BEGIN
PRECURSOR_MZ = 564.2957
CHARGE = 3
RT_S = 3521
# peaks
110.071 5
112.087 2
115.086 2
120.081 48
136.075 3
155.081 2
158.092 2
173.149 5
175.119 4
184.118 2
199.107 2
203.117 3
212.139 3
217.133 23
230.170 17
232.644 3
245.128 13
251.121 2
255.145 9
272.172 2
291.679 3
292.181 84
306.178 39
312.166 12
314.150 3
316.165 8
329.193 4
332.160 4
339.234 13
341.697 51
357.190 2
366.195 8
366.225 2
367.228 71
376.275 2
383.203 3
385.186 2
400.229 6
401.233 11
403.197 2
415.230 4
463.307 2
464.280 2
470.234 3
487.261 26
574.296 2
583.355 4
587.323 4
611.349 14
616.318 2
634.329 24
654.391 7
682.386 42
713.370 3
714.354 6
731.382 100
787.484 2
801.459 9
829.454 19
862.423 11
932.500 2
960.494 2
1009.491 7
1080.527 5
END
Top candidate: [+229.1629]-HPFAFMPFSAGPR, probability 99%
Modified residues: a TMT 6/10/11-plex tag on the N-terminus
Elemental formula: C78[13C]4H116N19[15N]O17S
Calculated mass: 1689.8653 Da
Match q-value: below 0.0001
Protein match: Cytochrome P450 4B1 (Cyp4b1, Q64462)
Protein positions: 439-451
Residues whose order the peaks leave open: none
What each peak is:
- 110.071: imm(H)
- 112.087: imm(R-17)
- 120.081: imm(F)
- 155.081: GP internal
- 158.092: y_1-17
- 175.119: y_1
- 184.118: b_1^2+
- 217.133: PF-28 internal
- 230.170: tag ion
- 232.644: b_2^2+
- 245.128: PF internal
- 255.145: y_2-17
- 272.172: y_2
- 306.178: b_3^2+
- 312.166: y_3-17
- 314.150: PFS-18 internal
- 316.165: PFA internal
- 329.193: y_3
- 332.160: PFS internal
- 339.234: a_1
- 341.697: b_4^2+
- 357.190: y_7-18^2+
- 366.195: y_7^2+
- 367.228: b_1
- 383.203: y_4-17
- 400.229: y_4
- 403.197: PFSA internal
- 415.230: b_5^2+
- 464.280: b_2
- 470.234: y_5-17
- 487.261: y_5
- 583.355: a_3
- 611.349: b_3
- 616.318: y_6-18
- 634.329: y_6
- 654.391: a_4
- 682.386: b_4
- 713.370: y_7-18
- 714.354: y_7-17
- 731.382: y_7
- 801.459: a_5
- 829.454: b_5
- 862.423: y_8
- 932.500: a_6
- 960.494: b_6
- 1009.491: y_9
- 1080.527: y_10

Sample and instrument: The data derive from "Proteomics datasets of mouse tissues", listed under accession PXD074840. The sample was obtained from Mus musculus. Sample conditions: strain: C57BL/6N; sex: male and female mixed in TMT set. Protease used: trypsin. For these measurements the instrument was Orbitrap Exploris 240 and fragmentation was done by HCD.